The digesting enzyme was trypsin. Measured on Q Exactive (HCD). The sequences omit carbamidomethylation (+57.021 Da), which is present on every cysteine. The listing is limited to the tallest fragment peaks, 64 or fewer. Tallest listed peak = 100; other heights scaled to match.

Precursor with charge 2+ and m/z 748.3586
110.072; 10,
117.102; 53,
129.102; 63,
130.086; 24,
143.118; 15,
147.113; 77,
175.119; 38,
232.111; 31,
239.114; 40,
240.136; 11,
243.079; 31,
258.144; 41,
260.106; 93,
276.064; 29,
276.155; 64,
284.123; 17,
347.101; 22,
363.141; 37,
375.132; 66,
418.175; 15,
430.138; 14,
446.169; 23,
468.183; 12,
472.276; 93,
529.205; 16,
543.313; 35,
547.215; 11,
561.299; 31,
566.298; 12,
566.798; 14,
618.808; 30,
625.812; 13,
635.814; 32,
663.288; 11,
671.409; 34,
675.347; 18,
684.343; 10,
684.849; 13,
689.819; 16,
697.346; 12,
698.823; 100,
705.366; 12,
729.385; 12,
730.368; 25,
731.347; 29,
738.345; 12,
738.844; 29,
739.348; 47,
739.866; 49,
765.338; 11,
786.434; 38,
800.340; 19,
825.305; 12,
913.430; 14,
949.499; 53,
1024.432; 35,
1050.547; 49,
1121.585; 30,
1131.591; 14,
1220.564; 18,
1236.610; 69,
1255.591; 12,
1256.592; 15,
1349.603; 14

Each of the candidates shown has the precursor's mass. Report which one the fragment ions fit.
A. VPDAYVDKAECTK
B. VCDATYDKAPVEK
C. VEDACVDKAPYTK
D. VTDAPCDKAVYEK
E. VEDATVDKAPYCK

B - VCDATYDKAPVEK. Matched b and y ion counts: 3 for A, 21 for B, 3 for C, 5 for D and 3 for E.

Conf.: 99%
Peaks accounted for:
| m/z | ion |
|---|---|
| 129.102 | y1-18 |
| 130.086 | y1-17 |
| 147.113 | y1 |
| 232.111 | a2 |
| 258.144 | y2-18 |
| 260.106 | b2 |
| 276.064 | int. CD |
| 276.155 | y2 |
| 347.101 | int. CDA |
| 375.132 | b3 |
| 418.175 | a4 |
| 446.169 | b4 |
| 472.276 | y4 |
| 529.205 | b5-18 |
| 543.313 | y5 |
| 547.215 | b5 |
| 561.299 | y10^2 |
| 618.808 | y11^2 |
| 671.409 | y6 |
| 689.819 | y12-18^2 |
| 698.823 | y12^2 |
| 739.348 | precursor-18^2 |
| 786.434 | y7 |
| 825.305 | b7 |
| 949.499 | y8 |
| 1024.432 | b9 |
| 1050.547 | y9 |
| 1121.585 | y10 |
| 1220.564 | b11 |
| 1236.610 | y11 |
| 1349.603 | b12 |